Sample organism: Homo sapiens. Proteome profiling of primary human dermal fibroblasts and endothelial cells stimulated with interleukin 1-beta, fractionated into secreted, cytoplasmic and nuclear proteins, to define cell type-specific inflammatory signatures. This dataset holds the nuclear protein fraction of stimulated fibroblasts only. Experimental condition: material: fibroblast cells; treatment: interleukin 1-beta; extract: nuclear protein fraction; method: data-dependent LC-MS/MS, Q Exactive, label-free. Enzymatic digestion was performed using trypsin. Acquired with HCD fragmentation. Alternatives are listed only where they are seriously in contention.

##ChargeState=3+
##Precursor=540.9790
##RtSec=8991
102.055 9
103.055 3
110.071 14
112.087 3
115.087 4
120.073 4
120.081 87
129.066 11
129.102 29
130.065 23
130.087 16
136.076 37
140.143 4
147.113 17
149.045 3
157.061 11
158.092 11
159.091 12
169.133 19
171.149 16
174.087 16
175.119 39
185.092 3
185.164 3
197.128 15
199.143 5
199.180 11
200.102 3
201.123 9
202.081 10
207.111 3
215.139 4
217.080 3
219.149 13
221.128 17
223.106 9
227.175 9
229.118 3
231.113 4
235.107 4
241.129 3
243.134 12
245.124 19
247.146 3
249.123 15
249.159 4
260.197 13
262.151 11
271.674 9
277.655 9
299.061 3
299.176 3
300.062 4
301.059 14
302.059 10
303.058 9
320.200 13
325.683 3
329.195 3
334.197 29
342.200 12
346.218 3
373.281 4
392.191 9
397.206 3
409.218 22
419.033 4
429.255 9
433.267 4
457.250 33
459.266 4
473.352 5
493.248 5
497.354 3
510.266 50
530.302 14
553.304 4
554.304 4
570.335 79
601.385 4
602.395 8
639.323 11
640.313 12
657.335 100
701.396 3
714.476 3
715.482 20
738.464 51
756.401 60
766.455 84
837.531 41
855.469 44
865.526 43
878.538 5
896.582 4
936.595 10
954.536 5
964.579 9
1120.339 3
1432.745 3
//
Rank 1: TRAQLPVVVFTFSR (99%)
Calculated mass: 1619.9148 Da; Mass error: +0.3 ppm; Intensity explained: 66%; Organism: Homo sapiens; Stretches of unproven order: T1-A3
Labelled peaks: {"R-NH3 immonium": 112.09, "F immonium": 120.08, "y_1-NH3": 158.09, "int. PV-CO": 169.13, "int. VV-CO": 171.15, "y_1": 175.12, "int. PV": 197.13, "int. VV": 199.14, "int. AQ": 200.10, "int. FS-CO": 207.11, "int. VF-CO": 219.15, "int. FT-CO": 221.13, "int. FT-H2O": 231.11, "int. FS": 235.11, "b_2-NH3": 241.13, "y_2-NH3": 245.12, "int. VF": 247.15, "int. FT": 249.12, "y_2": 262.15, "b_6-NH3++": 325.68, "b_3": 329.20, "b_6++": 334.20, "y_3-NH3": 392.19, "y_3": 409.22, "a_4": 429.26, "b_8++": 433.27, "b_4": 457.25, "y_4": 510.27, "b_5-NH3": 553.30, "b_5": 570.34, "y_5-H2O": 639.32, "y_5-NH3": 640.31, "y_5": 657.34, "a_7": 738.46, "y_6": 756.40, "b_7": 766.46, "a_8": 837.53, "y_7": 855.47, "b_8": 865.53, "y_8": 954.54}